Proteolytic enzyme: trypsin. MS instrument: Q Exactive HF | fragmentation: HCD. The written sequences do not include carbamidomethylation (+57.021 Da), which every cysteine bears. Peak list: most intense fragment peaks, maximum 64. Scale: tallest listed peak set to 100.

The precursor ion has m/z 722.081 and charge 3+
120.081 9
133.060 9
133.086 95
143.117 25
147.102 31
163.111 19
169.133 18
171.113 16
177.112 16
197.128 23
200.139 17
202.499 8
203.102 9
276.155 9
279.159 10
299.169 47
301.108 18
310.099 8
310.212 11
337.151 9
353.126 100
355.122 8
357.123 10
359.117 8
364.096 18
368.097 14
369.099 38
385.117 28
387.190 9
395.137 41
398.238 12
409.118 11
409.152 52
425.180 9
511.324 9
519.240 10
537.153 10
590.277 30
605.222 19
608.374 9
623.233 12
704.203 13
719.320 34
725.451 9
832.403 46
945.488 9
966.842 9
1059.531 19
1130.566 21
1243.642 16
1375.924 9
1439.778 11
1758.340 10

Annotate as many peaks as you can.
143.117	a2
171.113	b2
276.155	y2
299.169	b3
310.212	internal PVL
387.190	y3-NH3
398.238	b4
511.324	b5
519.240	y4
590.277	y5
608.374	internal PVLANI
719.320	y6
725.451	b7
832.403	y7
945.488	y8
1059.531	y9
1130.566	y10
1243.642	y11
1439.778	y13

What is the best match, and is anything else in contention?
{"GLQVLLTPVLANILEADQEK": "99%"}